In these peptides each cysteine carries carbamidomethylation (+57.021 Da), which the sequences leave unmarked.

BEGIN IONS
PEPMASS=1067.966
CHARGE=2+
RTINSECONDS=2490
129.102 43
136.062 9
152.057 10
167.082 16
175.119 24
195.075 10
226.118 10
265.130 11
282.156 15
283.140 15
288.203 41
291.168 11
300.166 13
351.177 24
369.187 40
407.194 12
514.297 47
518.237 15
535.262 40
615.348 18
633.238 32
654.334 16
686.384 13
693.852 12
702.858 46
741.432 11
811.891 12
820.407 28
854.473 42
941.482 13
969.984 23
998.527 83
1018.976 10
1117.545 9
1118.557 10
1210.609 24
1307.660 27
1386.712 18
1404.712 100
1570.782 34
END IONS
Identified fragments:
175.119 → y_1
288.203 → y_2
514.297 → y_4
615.348 → y_5
686.384 → y_6
854.473 → y_8
998.527 → y_10
1210.609 → y_12
1307.660 → y_13
654.334 → y_13++
1404.712 → y_14
702.858 → y_14++
300.166 → b_3
1386.712 → y_14-H2O
693.852 → y_14-H2O++
1570.782 → y_16-H3PO4
282.156 → b_3-H2O
283.140 → b_3-NH3
369.187 → b_4-H3PO4
633.238 → b_6-H3PO4
1018.976 → precursor-H3PO4++
407.194 → int. PPPD
Leading candidate: GNKS[Phospho]PS[Phospho]PPPDGSPAATPEIR (prob. 0.99)
Mods: phosphorylation on S4 and phosphorylation on S6 | Theoretical neutral mass: 2133.9133 Da | Cleavages seen: 11 of 19 | From protein: Myc box-dependent-interacting protein 1 (Bin1, O08539) | Position in protein: 293-312

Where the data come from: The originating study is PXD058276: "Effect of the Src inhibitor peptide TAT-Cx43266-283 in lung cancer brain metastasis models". The sample comes from Mus musculus. Sample details: extract: phosphopeptides (titanium dioxide enrichment). The digestion used trypsin. MS instrument: Q Exactive.